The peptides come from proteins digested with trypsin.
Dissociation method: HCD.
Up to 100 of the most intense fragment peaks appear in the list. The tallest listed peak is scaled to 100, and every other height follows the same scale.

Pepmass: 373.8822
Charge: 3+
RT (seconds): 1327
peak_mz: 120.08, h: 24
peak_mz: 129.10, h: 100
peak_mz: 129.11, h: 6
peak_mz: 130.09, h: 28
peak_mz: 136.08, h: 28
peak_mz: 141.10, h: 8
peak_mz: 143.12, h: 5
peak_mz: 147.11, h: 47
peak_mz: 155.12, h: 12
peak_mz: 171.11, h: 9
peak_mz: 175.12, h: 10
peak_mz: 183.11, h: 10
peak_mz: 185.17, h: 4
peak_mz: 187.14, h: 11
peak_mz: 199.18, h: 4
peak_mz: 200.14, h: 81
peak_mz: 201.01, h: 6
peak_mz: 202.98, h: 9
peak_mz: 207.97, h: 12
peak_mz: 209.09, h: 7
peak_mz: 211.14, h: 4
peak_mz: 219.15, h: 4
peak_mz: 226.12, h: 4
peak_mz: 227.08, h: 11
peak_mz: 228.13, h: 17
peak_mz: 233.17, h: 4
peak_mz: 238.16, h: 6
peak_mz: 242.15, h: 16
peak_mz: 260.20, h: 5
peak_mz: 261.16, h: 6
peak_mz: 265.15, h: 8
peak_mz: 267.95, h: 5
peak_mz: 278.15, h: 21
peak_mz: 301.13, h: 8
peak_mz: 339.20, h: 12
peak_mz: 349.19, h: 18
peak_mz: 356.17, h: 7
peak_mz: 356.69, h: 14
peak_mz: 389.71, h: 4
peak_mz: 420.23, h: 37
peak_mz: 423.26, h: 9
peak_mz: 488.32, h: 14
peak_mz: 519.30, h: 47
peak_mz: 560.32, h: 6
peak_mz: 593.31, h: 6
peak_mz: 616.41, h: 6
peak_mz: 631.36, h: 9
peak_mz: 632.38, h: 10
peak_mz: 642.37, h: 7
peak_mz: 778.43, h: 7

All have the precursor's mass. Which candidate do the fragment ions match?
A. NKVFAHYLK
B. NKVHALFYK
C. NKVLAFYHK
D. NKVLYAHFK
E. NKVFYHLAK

Option A: NKVFAHYLK. How many b and y ions does each candidate match? 8 for A, 3 for B, 3 for C, 3 for D and 4 for E.

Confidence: almost certain
Ion assignments: imm(F) at 120.08 | y1-H2O at 129.10 | y1-NH3 at 130.09 | imm(Y) at 136.08 | y1 at 147.11 | b2-NH3 at 226.12 | y2 at 260.20 | b6 2+ at 349.19 | int. FAH at 356.17 | y6 2+ at 389.71 | y3 at 423.26 | b5 at 560.32 | y5 at 631.36 | y6 at 778.43